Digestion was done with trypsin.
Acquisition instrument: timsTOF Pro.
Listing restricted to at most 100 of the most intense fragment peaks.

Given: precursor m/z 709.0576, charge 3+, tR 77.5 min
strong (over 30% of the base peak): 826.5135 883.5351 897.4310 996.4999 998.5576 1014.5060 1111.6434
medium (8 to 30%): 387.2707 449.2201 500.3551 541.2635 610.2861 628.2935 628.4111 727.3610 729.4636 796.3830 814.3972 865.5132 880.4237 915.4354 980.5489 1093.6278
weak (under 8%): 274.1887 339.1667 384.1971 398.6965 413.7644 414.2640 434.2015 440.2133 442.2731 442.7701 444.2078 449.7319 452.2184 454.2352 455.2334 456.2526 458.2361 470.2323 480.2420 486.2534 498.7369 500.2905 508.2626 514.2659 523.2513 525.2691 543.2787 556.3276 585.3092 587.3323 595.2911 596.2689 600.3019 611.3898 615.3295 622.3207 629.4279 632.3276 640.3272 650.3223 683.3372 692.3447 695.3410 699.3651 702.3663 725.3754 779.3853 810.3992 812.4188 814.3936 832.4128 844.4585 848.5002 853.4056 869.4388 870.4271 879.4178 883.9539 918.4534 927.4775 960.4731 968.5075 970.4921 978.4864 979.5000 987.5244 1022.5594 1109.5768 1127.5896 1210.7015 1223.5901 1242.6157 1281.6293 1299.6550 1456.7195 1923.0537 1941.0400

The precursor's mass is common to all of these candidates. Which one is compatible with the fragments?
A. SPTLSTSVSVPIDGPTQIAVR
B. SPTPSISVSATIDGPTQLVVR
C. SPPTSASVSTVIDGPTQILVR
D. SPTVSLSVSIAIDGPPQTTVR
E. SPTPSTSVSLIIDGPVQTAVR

C
Matched b and y ions stand at 3 for A, 4 for B, 24 for C, 3 for D and 3 for E.

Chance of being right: 99%
Peaks accounted for:
274.1887	y2
387.2707	y3
413.7644	y7(2+)
442.2731	y8(2+)
444.2078	int(PTSAS)
452.2184	b5-H2O
470.2323	b5
500.3551	y4
523.2513	b6-H2O
541.2635	b6
543.2787	int(PTSASV)
556.3276	y10(2+)
600.3019	a7
610.2861	b7-H2O
611.3898	y5-NH3
628.2935	b7
628.4111	y5
699.3651	a8
727.3610	b8
729.4636	y6
796.3830	b9-H2O
814.3936	b9
826.5135	y7
865.5132	y8-H2O
883.5351	y8
897.4310	b10-H2O
915.4354	b10
980.5489	y9-H2O
996.4999	b11-H2O
998.5576	y9
1014.5060	b11
1093.6278	y10-H2O
1109.5768	b12-H2O
1111.6434	y10
1127.5896	b12
1210.7015	y11
1242.6157	b13
1281.6293	b14-H2O
1299.6550	b14
1923.0537	y19-H2O
1941.0400	y19